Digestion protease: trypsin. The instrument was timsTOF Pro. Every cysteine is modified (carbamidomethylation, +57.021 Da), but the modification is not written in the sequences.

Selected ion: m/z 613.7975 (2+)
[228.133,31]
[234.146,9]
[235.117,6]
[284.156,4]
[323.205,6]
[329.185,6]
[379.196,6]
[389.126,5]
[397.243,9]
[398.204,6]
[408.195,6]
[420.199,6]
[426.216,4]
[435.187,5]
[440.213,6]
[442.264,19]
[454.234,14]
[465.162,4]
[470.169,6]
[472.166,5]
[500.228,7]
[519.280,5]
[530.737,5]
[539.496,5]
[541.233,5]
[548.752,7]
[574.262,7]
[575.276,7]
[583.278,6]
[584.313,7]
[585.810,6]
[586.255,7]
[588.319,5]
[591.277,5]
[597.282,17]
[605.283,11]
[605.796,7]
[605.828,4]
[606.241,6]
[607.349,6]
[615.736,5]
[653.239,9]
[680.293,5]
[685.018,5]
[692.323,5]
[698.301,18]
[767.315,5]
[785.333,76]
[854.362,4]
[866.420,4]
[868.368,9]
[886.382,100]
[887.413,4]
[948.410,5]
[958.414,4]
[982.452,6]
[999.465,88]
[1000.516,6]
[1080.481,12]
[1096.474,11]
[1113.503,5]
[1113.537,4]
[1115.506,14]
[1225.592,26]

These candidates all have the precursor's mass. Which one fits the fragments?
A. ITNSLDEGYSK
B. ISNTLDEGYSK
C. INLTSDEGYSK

C (INLTSDEGYSK). For the b and y ions, the match counts are 7 for A, 6 for B and 12 for C.

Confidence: 0.99
Peaks accounted for: b2 228.13 | y2 234.15 | b3-18 323.21 | internal NLT 329.19 | y3-18 379.20 | y8-17^2+ 435.19 | b4 442.26 | y4 454.23 | internal DEGY 465.16 | y9^2+ 500.23 | y10-17^2+ 548.75 | y5 583.28 | prec-17^2+ 605.28 | y6-18 680.29 | y6 698.30 | y7-18 767.32 | y7 785.33 | y8-18 868.37 | y8 886.38 | y9-17 982.45 | y9 999.47 | b10 1080.48 | y10-17 1096.47 | y10 1113.50